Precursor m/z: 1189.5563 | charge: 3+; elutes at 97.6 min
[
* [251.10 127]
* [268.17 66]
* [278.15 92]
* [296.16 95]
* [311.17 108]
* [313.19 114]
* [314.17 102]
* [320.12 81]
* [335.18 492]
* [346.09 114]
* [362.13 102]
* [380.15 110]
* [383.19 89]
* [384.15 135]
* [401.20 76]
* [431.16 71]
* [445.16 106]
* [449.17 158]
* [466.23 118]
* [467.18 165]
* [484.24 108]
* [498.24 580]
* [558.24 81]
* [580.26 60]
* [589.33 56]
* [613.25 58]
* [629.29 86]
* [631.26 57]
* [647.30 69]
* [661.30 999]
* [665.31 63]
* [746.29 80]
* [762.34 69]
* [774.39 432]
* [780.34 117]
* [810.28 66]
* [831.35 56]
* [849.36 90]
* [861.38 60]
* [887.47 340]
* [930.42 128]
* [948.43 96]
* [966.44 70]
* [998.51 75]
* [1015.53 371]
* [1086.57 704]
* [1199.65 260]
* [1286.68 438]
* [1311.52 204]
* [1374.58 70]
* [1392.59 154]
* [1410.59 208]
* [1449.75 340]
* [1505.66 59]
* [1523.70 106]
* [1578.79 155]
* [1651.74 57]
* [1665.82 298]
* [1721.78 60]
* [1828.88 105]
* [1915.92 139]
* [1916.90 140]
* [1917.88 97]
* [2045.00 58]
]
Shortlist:
* EALSTYDSVDDDVLQSYSEYSLAQLIYYGMK [very high, 99%]
Calculated mass: 3565.6334 Da
Precursor mass error: +3.8 ppm
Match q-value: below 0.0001
Order taken from the database: E1-L3, T5-Y6, S8-V9, L14-Q15, M30-K31
Fragment annotation:
  251.10 internal-SY
  278.15 y2
  296.16 b3-H2O
  313.19 internal-LAQ
  314.17 b3
  335.18 y3
  346.09 internal-DDD
  362.13 internal-TYD-H2O
  380.15 internal-TYD
  383.19 b4-H2O
  384.15 internal-YYG
  401.20 b4
  445.16 internal-VDDD
  467.18 internal-STYD
  484.24 b5-H2O
  498.24 y4
  647.30 b6-H2O
  661.30 y5
  665.31 b6
  762.34 b7-H2O
  774.39 y6
  780.34 b7
  849.36 b8-H2O
  887.47 y7
  948.43 b9-H2O
  966.44 b9
  998.51 y8-NH3
  1015.53 y8
  1086.57 y9
  1199.65 y10
  1286.68 y11
  1311.52 b12
  1392.59 b13-H2O
  1410.59 b13
  1449.75 y12
  1505.66 b14-H2O
  1578.79 y13
  1651.74 b15
  1665.82 y14
  1828.88 y15
  1915.92 y16

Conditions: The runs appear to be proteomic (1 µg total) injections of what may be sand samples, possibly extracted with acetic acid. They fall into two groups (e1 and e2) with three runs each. Proteins were digested with trypsin. The method of fragmentation was HCD.